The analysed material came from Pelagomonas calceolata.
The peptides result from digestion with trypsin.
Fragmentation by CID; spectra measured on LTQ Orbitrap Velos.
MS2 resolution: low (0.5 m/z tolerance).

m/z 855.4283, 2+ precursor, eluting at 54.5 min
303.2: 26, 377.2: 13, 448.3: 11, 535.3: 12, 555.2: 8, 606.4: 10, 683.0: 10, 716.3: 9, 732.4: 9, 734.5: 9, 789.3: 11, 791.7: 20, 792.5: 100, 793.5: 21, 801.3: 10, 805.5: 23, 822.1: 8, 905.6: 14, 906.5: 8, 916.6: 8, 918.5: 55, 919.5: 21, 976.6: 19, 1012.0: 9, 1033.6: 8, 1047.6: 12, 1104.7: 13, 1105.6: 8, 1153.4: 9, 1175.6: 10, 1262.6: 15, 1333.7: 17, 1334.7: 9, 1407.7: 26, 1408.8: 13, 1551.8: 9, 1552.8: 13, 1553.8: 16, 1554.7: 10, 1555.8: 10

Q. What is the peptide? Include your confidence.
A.
- (tmt)-FASAADLAAMGGDGAR (prob. 0.99)

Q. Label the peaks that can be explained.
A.
303.2,y(3)
734.5,y(8)
805.5,y(9)
918.5,y(10)
1033.6,y(11)
1104.7,y(12)
1175.6,y(13)
1262.6,y(14)
1333.7,y(15)
377.2,b(1)
448.3,b(2)
535.3,b(3)
606.4,b(4)
792.5,b(6)
905.6,b(7)
976.6,b(8)
1047.6,b(9)
1407.7,b(13)
793.5,b(6) 13C
906.5,b(7) 13C
919.5,y(10) 13C
1105.6,y(12) 13C
1334.7,y(15) 13C
1408.8,b(13) 13C

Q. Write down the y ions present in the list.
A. y3, y8, y9, y10, y11, y12, y13, y14 and y15.

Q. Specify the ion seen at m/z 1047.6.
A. The peak at m/z 1047.6 is assigned to b(9), which represents the first 9 residues (FASAADLAA), charge 1+.

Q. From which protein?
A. Uncharacterized protein (PCAL00307_LOCUS11918, A0A7S3ZWX2), residues 155 to 170.

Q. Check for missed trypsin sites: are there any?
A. Count: 0.